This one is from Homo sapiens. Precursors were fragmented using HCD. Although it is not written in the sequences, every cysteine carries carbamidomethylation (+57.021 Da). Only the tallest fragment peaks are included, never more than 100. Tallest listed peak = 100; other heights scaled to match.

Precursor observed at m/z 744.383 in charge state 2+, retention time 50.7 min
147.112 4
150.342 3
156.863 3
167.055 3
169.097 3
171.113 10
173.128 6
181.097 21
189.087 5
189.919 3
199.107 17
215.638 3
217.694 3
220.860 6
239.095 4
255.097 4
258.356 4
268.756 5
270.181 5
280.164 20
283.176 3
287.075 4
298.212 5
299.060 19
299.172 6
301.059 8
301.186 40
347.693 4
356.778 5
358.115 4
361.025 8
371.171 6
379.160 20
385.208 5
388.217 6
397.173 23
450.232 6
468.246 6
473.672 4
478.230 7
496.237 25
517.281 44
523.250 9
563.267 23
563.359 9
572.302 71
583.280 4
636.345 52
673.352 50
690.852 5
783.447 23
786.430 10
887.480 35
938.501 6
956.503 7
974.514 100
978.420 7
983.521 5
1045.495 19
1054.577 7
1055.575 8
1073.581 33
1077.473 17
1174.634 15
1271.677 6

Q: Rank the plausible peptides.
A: {"ESPTVSTLTPSSPGK": 0.99}

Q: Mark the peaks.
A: 147.112 -> y(1); 301.186 -> y(3); 388.217 -> y(4); 572.302 -> y(6); 673.352 -> y(7); 786.430 -> y(8); 887.480 -> y(9); 974.514 -> y(10); 1073.581 -> y(11); 1174.634 -> y(12); 1271.677 -> y(13); 636.345 -> y(13)++; 283.176 -> y(3)-H2O; 385.208 -> y(8)-NH3++; 956.503 -> y(10)-H2O; 1055.575 -> y(11)-H2O; 397.173 -> b(4)-H2O; 496.237 -> b(5)-H2O; 189.087 -> a(2); 171.113 -> int(PT-CO); 181.097 -> int(PT-H2O); 199.107 -> int(PT)